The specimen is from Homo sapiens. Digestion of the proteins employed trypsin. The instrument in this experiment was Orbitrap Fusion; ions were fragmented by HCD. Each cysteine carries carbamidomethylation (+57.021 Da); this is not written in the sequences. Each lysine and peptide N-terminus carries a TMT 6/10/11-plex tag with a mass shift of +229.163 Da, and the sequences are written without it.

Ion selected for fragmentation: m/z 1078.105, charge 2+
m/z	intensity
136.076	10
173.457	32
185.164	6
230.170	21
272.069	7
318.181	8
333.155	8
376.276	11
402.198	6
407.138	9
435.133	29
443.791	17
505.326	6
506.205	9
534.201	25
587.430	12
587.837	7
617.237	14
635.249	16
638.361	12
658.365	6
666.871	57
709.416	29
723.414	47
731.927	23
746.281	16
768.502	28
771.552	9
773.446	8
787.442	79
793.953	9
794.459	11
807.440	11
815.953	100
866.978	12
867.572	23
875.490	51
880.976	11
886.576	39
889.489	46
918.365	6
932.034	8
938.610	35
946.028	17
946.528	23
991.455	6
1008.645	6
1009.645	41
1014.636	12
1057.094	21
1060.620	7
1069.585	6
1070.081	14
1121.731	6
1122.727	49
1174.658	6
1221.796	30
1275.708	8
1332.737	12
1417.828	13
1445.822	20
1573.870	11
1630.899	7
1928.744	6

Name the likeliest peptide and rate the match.
1. KLADQCTGLQGFLVF (0.99)

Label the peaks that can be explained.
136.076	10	unknown
173.457	32	unknown
185.164	6	unknown
230.170	21	whole tag
272.069	7	unknown
318.181	8	int(GFL)
333.155	8	int(QGF)
376.276	11	unknown
402.198	6	unknown
407.138	9	unknown
435.133	29	unknown
443.791	17	unknown
505.326	6	unknown
506.205	9	unknown
534.201	25	unknown
587.430	12	b1
587.837	7	unknown
617.237	14	unknown
635.249	16	unknown
638.361	12	b7++
658.365	6	unknown
666.871	57	b8++
709.416	29	unknown
723.414	47	b9++
731.927	23	unknown
746.281	16	unknown
768.502	28	unknown
771.552	9	b3
773.446	8	unknown
787.442	79	b10++
793.953	9	unknown
794.459	11	unknown
807.440	11	b11-NH3++
815.953	100	b11++
866.978	12	unknown
867.572	23	unknown
875.490	51	unknown
880.976	11	b12-NH3++
886.576	39	b4
889.489	46	b12++
918.365	6	unknown
932.034	8	unknown
938.610	35	unknown
946.028	17	b13++
946.528	23	b13++ isotope
991.455	6	unknown
1008.645	6	unknown
1009.645	41	unknown
1014.636	12	b5
1057.094	21	unknown
1060.620	7	unknown
1069.585	6	precursor-NH3++
1070.081	14	precursor-NH3++ isotope
1121.731	6	unknown
1122.727	49	unknown
1174.658	6	b6
1221.796	30	unknown
1275.708	8	b7
1332.737	12	b8
1417.828	13	a9
1445.822	20	b9
1573.870	11	b10
1630.899	7	b11
1928.744	6	unknown

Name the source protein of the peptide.
Tubulin alpha-1A chain (TUBA1A, Q71U36), residues 124 to 138 (not unique: other genes encoding it, 3).

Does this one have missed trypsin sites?
Missed cleavages: 1; C-terminal to K1.

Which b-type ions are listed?
b1, b3, b4, b5, b6, b7, b8, b9, b10, b11, b12 and b13.